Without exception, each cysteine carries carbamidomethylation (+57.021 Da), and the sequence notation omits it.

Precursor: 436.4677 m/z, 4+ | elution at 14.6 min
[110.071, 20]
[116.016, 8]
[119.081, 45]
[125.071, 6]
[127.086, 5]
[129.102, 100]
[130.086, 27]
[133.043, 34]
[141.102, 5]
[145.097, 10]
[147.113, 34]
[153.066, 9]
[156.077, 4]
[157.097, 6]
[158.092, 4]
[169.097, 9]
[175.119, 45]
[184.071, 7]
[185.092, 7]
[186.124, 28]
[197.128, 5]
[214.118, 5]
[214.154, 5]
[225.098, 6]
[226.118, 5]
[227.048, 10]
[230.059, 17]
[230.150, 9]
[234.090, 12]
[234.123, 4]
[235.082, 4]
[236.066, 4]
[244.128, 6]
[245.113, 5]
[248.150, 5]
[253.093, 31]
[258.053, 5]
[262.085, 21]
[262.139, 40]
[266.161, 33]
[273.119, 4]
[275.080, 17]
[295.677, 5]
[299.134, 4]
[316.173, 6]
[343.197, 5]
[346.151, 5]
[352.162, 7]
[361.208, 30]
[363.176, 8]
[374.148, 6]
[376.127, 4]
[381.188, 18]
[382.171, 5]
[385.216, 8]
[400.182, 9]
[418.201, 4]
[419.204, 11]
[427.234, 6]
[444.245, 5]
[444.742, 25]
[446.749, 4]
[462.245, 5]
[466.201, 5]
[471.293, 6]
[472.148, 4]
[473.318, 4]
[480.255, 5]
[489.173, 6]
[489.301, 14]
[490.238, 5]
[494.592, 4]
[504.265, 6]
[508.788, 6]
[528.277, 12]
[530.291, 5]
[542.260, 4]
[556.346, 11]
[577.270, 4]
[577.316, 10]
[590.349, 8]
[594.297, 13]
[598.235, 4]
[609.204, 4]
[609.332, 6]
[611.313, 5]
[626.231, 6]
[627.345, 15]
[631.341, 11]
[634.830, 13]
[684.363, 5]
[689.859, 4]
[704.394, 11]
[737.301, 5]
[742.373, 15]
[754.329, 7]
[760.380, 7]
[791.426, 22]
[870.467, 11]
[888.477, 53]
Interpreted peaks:
  147.113 y1
  262.139 y2
  361.208 y3
  489.301 y4
  590.349 y5
  295.677 y5^2
  704.394 y6
  791.426 y7
  888.477 y8
  444.742 y8^2
  508.788 y9^2
  577.316 y10^2
  385.216 y10^3
  634.830 y11^2
  684.363 y12^2
  494.592 y13^3
  262.085 b2
  376.127 b3
  129.102 y1-H2O
  130.086 y1-NH3
  244.128 y2-H2O
  245.113 y2-NH3
  343.197 y3-H2O
  471.293 y4-H2O
  870.467 y8-H2O
  234.090 a2
  299.134 PSN internal
  352.162 VN(+0.98)H internal
  374.148 CNV internal
  381.188 N(+0.98)HK internal
  400.182 PSNT internal
  444.245 TKVD internal
  466.201 NVN(+0.98)H internal
  480.255 VN(+0.98)HK internal
  489.173 CNVN(+0.98) internal
  528.277 PSNTK internal
  627.345 PSNTKV internal
  110.071 immonium H
  133.043 immonium C(cam)
Ranking:
  TCNVN(+0.98)HKPSNTKVDK | 0.98
Modifications: deamidation on N5 | Chemical formula: C71H119N23O26S | Theoretical neutral mass: 1741.8417 Da | Mass error: -0.0 ppm | Intensity explained: 53% | Cleavages seen: 13 of 14 | Source protein: Immunoglobulin heavy constant gamma 3 (IGHG3, P01860) | Position in protein: 82-96 | Neutral mass: 1741.842 Da | Stretches of unproven order: T1-C2

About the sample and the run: This sample is of Homo sapiens origin. Experimental condition: clinical group: histologically normal; time: adult; material: gallbladder; extract: basic reversed-phase peptide fractionation; method: basic reversed-phase fractionation, LTQ Orbitrap Elite; fraction: 11. Fragmentation was carried out by HCD.